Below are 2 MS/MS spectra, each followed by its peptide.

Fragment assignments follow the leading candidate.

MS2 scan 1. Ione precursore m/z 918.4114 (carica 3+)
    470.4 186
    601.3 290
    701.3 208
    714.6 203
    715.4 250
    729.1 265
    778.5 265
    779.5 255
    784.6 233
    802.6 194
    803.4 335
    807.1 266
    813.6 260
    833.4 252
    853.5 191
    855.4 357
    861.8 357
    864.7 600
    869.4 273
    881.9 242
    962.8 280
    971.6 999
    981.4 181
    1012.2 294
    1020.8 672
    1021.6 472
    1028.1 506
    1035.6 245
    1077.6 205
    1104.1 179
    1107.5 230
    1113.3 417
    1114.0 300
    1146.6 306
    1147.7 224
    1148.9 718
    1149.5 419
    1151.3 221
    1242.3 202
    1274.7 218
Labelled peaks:
  601.3 b6+
  701.3 y7+
  778.5 y15++
  803.4 y24+++
  807.1 y16++
  1020.8 y20++
  1148.9 b23++
Top candidate: DDDIAALVVDNGSGM(+15.99)C(+57.02)KAGFAGDDAPR
ID confidence: fairly high, 90%
Also possible: none
Bonds covered: 7 of 26
Stretches of unproven order: I4-A6, V8-N11, S13-F20, A21-D23, D24-R27

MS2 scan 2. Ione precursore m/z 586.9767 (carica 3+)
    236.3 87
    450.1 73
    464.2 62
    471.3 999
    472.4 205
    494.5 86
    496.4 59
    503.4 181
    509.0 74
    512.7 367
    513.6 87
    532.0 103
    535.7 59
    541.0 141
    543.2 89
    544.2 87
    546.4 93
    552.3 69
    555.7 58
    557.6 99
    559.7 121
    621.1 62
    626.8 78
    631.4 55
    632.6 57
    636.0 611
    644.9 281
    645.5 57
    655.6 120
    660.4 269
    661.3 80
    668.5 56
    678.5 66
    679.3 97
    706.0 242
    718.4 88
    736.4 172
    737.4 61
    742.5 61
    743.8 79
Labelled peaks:
  236.3 y4++
  471.3 y4+
  472.4 y4+ M+1
  512.7 y10++
  532.0 y11-H2O++
  541.0 y11++
  636.0 b14-H2O++
  644.9 b14++
  655.6 y6+
  679.3 b7+
  718.4 b8-H2O+
  736.4 b8+
  737.4 b8+ M+1
  742.5 y7+
Top candidate: KASGTYAGPPSSALPAQR
ID confidence: fairly high, 90%
Also possible: none
Bonds covered: 5 of 17
Stretches of unproven order: K1-A7, P9-S11, A13-L14, P15-R18

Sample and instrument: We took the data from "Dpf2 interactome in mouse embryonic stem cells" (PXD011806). The origin of the sample is Mus musculus. The study asks which proteins interact with Dpf2, a subunit of the BAF chromatin remodelling complex, in mouse embryonic stem cells. Formaldehyde cross-linked FLAG-tagged Dpf2 was affinity purified and compared with a tagged beta-galactosidase control, with three replicate purifications each. Formaldehyde cross-linking, high-salt lysis, FLAG affinity purification, 3xFLAG peptide elution, SDS-PAGE with whole lanes cut into 7-24 bands, in-gel trypsin digestion. Peptides were produced with trypsin as the protease. Mass spectrometer: LTQ Orbitrap Velos. Fragmentation method: CID. Fragment tolerance: 0.5 m/z.